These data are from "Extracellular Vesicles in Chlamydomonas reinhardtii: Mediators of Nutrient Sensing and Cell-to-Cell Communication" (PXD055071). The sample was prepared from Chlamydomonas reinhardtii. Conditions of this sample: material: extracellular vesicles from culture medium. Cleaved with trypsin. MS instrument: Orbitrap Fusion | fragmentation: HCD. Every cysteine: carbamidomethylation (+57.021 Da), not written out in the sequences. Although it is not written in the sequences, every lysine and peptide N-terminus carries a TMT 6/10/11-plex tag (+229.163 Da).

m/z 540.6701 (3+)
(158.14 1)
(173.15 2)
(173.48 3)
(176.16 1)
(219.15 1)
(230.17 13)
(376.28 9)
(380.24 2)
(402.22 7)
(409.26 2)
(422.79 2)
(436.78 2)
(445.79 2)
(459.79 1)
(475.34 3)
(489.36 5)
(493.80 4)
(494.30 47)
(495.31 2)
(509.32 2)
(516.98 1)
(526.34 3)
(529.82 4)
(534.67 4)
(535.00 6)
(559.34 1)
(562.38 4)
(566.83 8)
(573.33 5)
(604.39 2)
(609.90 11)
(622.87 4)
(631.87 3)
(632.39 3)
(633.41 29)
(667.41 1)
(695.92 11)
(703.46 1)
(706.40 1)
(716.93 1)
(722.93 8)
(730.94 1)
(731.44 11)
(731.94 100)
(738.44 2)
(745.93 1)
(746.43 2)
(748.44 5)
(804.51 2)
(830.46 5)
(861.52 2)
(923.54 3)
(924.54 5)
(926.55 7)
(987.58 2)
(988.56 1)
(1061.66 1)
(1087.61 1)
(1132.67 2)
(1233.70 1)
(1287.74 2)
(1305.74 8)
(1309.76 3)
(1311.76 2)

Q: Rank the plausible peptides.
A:
- GDKLDASVK: near certain

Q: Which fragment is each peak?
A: 494.30 (b5²⁺), 633.41 (y4), 230.17 (cleaved tag), 609.90 (y7²⁺), 376.28 (y1), 402.22 (b2), 748.44 (y5), 573.33 (b7²⁺), 529.82 (b6²⁺), 562.38 (y3), 622.87 (b8²⁺), 475.34 (y2), 380.24 (b3²⁺), 861.52 (y6), 436.78 (b4²⁺), 987.58 (b5), 667.41 (y8²⁺)

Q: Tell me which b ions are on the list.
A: b2, b3, b4, b5, b6, b7 and b8.

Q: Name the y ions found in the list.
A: y1, y2, y3, y4, y5, y6, y7 and y8.